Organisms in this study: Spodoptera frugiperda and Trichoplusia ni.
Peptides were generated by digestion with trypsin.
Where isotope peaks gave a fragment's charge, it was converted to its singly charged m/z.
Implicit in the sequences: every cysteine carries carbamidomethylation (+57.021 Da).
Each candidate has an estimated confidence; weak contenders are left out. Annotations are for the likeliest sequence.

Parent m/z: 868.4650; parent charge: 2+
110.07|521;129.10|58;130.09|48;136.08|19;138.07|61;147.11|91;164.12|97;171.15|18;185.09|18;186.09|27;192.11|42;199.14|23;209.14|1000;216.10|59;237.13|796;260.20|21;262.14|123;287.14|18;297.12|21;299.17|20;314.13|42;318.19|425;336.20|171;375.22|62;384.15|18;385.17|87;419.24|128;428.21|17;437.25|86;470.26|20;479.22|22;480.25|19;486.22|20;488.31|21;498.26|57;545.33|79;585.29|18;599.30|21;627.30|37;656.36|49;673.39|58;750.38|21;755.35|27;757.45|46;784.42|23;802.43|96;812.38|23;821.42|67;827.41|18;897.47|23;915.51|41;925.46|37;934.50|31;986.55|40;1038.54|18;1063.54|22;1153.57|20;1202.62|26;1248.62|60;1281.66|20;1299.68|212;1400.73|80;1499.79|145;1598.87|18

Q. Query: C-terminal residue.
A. Lysine, i.e. K.

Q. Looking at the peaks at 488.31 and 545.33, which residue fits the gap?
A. Observed difference: 57.02. Matching residue: glycine (G). Residue mass: 57.02.

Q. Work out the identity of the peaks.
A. H immonium 110.07, y1-H2O+ 129.10, y1-NH3+ 130.09, y1+ 147.11, internal-VV-CO 171.15, internal-PS 185.09, internal-QG 186.09, internal-VV 199.14, a2+ 209.14, b2+ 237.13, y2+ 262.14, internal-QGL 299.17, b3-H2O+ 318.19, b3+ 336.20, y3+ 375.22, internal-PSEA 385.17, b4-H2O+ 419.24, internal-IEQG 428.21, b4+ 437.25, y4+ 488.31, internal-PSEAI 498.26, y5+ 545.33, internal-PSEAIE 627.30, y6-NH3+ 656.36, y6+ 673.39, b7+ 750.38, y7-H2O+ 784.42, y7+ 802.43, b8+ 821.42, y8+ 915.51, b9+ 934.50, y9+ 986.55, b10+ 1063.54, y11+ 1202.62, b12+ 1248.62, y12-H2O+ 1281.66, y12+ 1299.68, y13+ 1400.73, y14+ 1499.79, y15+ 1598.87

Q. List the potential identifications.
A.
1) HVVTPSEAIEQGLIDK (99%)

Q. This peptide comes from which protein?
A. Uncharacterized protein LOC118277469 isoform X1 (LOC118277469, A0A9R0EX24, Spodoptera frugiperda), residues 2730 to 2745 (other genes whose proteins hold it: 1).